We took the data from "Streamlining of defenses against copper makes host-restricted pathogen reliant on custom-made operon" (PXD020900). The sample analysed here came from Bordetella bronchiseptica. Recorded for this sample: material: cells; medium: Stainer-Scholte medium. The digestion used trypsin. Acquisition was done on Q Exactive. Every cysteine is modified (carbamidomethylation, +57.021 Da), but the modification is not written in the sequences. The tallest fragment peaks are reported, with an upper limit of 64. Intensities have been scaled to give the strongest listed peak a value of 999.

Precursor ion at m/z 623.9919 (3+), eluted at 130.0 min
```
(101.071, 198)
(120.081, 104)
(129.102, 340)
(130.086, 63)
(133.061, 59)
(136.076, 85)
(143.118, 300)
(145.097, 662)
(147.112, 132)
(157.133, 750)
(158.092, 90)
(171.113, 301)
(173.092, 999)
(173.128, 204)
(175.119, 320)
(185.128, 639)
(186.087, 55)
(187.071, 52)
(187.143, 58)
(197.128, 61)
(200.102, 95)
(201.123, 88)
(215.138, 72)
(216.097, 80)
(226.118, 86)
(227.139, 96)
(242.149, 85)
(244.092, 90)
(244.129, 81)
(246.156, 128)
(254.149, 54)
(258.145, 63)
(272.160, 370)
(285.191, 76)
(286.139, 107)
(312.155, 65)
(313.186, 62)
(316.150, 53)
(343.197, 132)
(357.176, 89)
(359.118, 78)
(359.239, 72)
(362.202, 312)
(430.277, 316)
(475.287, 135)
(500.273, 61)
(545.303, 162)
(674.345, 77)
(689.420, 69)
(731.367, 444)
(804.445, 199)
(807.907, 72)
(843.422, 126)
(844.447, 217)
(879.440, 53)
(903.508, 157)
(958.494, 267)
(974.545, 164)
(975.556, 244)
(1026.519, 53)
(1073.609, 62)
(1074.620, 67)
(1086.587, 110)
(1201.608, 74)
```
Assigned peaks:
175.119 → y(1) +R
246.156 → y(2) +A
359.239 → y(3) +L
430.277 → y(4) +A
545.303 → y(5) +D
674.345 → y(6) +E
731.367 → y(7) +G
844.447 → y(8) +L
958.494 → y(9) +N
1086.587 → y(10) +K
1201.608 → y(11) +D
807.907 → y(15)++
843.422 → y(16)++ +A
185.128 → b(2) +LA
313.186 → b(4) +AG
1026.519 → b(10)
158.092 → y(1)-NH3
157.133 → a(2)
285.191 → a(4)
200.102 → int. AAG
242.149 → int. AGL
286.139 → int. GLD
357.176 → int. LDQ
359.118 → int. DQD
101.071 → immonium Q
Proposed sequence: LAAGLDQDKNLGEDALAR
P(correct): 0.99
Close rivals: none close
Formula: C78H132N24O29 | Calculated monoisotopic mass: 1868.9592 Da | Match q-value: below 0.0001 | Protein: Exopolyphosphatase (ppx, A0ABR4R7N0) | Protein positions: 43-60 | Neutral mass: 1868.954 Da
Likely co-fragmented peptide: TAVAVDTIISQK, charge 2, m/z 623.35; its peaks: y(1) 147.112, b(2) 173.092, b(3) 272.160, b(4) 343.197, y(3) 362.202, y(4) 475.287, y(6) 689.420, y(7) 804.445, y(8) 903.508, y(9) 974.545